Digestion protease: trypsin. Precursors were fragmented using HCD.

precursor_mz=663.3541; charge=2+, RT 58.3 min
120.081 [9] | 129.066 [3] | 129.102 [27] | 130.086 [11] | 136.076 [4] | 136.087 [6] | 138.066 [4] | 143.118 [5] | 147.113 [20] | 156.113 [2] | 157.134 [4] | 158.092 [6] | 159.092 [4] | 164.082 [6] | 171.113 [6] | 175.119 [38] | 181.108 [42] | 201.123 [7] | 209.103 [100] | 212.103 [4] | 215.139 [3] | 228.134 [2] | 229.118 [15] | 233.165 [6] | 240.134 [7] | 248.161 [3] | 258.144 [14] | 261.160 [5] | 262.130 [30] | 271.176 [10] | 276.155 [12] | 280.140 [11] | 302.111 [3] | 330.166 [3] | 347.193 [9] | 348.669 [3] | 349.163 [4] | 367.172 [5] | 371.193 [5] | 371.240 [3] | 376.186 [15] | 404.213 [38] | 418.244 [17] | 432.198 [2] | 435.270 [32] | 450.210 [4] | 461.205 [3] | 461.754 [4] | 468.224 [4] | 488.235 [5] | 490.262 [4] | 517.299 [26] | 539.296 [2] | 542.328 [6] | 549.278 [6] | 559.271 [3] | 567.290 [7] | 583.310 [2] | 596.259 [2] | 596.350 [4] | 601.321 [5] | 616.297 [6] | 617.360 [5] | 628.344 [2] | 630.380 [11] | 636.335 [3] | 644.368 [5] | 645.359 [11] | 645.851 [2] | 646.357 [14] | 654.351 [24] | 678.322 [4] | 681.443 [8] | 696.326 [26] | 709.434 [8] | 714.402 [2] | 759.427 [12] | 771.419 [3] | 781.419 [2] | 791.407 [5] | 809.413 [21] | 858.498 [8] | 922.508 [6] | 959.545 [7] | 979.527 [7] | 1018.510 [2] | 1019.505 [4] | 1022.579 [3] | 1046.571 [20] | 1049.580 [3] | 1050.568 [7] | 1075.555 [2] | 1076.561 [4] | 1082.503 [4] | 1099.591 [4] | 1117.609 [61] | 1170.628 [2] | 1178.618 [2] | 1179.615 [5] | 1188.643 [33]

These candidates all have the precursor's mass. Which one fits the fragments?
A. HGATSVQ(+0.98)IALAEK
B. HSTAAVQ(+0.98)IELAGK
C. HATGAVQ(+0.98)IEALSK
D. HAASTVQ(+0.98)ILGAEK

Final answer: D, HAASTVQ(+0.98)ILGAEK. Count of matched b and y ions: 10 for A, 12 for B, 7 for C and 26 for D.

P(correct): 99%
Ion assignments: int. GA at 129.066; y1-H2O at 129.102; y1-NH3 at 130.086; int. LG-CO at 143.118; y1 at 147.113; int. LG at 171.113; a2 at 181.108; int. TV at 201.123; b2 at 209.103; int. VQ(+0.98) at 229.118; y2-H2O at 258.144; b3-H2O at 262.130; y2 at 276.155; b3 at 280.140; y3-NH3 at 330.166; y3 at 347.193; b7 2+ at 348.669; b4-H2O at 349.163; b4 at 367.172; int. LGAE at 371.193; y4 at 404.213; b5-H2O at 450.210; b9 2+ at 461.754; b5 at 468.224; b10 2+ at 490.262; y5 at 517.299; a6 at 539.296; b6-H2O at 549.278; b6 at 567.290; y6 at 630.380; parent-H2O 2+ at 654.351; b7-H2O at 678.322; b7 at 696.326; y7 at 759.427; a8 at 781.419; b8-H2O at 791.407; b8 at 809.413; y8 at 858.498; b9 at 922.508; y9 at 959.545; b10 at 979.527; y10 at 1046.571; b11 at 1050.568; y11-H2O at 1099.591; y11 at 1117.609; y12-H2O at 1170.628; b12 at 1179.615; y12 at 1188.643